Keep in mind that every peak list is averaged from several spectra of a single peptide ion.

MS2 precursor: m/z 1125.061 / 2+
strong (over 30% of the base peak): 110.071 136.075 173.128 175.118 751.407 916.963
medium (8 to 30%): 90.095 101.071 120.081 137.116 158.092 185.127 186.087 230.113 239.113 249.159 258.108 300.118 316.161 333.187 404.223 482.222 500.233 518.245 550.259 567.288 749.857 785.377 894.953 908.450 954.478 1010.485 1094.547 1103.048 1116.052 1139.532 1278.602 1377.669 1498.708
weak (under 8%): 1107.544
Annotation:
y1 +R	175.12
y3 +GT	333.19
y4 +A	404.22
y5 +Y	567.29
y7 +AI	751.41
y10 +GSD	1010.49
y11 +E	1139.53
y17++	916.96
b5	518.25
b9	954.48
b14	1498.71
b14++	749.86
b15++ +A	785.38
y1-NH3	158.09
y3-NH3	316.16
y5-NH3	550.26
y13-NH3	1377.67
y17-NH3++	908.45
b5-H2O	500.23
a2	173.13
precursor-H2O++	1116.05
internal-AI	185.13
internal-AGT	230.11
internal-TH	239.11
imm H	110.07
imm Y	136.08
Best match: SLTDTVTHVREGSDAIYAGTR
P(correct): 99%
Formula: C94H153N29O35; Backbone bonds with an ion: 11 of 20; Residues whose order the peaks leave open: S1-D4, V6-V9, G12-D14, G19-T20

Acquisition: organism=Escherichia coli. MS2 fragmentation method: HCD.